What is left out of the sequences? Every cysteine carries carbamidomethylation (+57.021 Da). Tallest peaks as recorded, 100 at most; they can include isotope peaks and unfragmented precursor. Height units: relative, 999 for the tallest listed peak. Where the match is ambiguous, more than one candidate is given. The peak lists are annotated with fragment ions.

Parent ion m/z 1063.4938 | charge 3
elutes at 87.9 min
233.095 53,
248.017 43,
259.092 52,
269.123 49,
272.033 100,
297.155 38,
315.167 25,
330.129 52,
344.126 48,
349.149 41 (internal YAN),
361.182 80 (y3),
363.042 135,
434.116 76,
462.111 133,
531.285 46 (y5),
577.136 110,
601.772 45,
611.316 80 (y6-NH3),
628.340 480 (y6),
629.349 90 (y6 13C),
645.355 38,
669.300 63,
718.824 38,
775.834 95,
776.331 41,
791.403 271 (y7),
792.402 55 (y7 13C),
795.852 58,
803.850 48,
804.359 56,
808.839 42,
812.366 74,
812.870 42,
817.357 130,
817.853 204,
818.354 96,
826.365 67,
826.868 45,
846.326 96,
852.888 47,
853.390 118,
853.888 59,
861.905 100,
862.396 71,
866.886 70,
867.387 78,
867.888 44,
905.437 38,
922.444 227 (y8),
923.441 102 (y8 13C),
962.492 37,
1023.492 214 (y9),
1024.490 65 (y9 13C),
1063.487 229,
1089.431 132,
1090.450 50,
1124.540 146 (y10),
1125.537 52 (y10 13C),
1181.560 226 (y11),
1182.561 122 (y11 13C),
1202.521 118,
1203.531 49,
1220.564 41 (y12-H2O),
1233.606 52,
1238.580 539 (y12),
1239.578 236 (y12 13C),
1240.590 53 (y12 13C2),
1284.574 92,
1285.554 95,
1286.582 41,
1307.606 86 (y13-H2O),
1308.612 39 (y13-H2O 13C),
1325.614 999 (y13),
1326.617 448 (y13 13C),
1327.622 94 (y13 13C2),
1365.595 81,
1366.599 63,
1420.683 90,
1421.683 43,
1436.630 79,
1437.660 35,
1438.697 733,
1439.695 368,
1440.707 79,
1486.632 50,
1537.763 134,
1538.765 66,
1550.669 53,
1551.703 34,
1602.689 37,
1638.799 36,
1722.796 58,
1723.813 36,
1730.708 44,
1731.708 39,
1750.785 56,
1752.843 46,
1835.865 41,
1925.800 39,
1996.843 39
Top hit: [Acetyl]-CDIDIRKDLYANNVMSGGTTMYPGIADR, 90%
Modified residues: acetylation on the N-terminus; Molecular formula: C134H214N38O46S3; Calculated monoisotopic mass: 3187.4737 Da; Precursor mass error: -4.4 ppm; Explained intensity: 44%; Bond coverage: 10 of 27; Source protein: Actin, alpha skeletal muscle (ACTA1, P68133); Position in protein: 287-314; Neutral mass: 3187.460 Da; Stretches of unproven order: C1-M15, G24-I25, A26-R28

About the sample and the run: The sample material stems from Homo sapiens. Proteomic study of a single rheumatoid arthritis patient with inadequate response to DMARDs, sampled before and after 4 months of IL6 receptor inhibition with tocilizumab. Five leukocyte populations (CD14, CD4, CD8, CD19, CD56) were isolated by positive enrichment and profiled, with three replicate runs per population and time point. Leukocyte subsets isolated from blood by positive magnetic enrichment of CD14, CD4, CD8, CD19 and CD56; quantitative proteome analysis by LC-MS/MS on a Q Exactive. Experimental condition: clinical group: rheumatoid arthritis; material: CD14+ monocytes; method: LC-MS/MS Q Exactive. Digestion was done with trypsin. The method of fragmentation was HCD.